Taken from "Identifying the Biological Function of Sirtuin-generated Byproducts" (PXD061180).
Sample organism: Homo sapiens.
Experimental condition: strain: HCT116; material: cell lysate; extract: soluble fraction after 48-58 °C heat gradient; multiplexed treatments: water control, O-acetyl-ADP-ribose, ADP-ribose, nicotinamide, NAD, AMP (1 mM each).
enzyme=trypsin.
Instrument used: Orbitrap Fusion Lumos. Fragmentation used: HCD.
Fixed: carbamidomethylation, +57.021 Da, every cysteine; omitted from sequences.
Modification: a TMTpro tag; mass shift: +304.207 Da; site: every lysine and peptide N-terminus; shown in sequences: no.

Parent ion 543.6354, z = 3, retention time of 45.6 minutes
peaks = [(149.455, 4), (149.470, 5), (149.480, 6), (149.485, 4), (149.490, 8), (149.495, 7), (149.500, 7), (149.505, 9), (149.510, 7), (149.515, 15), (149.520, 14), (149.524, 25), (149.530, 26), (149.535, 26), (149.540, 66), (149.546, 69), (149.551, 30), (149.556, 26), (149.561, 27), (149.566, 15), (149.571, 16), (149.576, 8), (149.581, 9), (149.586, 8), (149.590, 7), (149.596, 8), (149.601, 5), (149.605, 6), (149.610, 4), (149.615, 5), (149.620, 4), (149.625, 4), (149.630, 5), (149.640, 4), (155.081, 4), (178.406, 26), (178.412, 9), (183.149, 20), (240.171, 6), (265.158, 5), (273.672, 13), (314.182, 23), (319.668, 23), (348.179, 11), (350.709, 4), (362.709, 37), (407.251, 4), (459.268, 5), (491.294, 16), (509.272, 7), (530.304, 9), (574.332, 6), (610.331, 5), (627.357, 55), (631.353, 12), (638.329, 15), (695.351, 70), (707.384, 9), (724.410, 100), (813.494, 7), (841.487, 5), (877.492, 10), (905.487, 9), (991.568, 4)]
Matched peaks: y6^2 at 314.182, y7^2 at 362.709, y4 at 459.268, b1 at 491.294, y5 at 530.304, b2-CH4SO at 574.332, a2 at 610.331, y6 at 627.357, b3-CH4SO at 631.353, b2 at 638.329, b3 at 695.351, y7-NH3 at 707.384, y7 at 724.410, b5-CH4SO at 841.487, a5 at 877.492, b5 at 905.487, y10 at 991.568
Rank 1: WM[Oxidation]GPIPPAVNAR, firm, 99%
Calculated mass: 1627.8829 Da; Error: +0.9 ppm; Share of listed intensity explained: 38%; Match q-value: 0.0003; Organism: Homo sapiens; Residues whose order the peaks leave open: P4-I5, V9-R12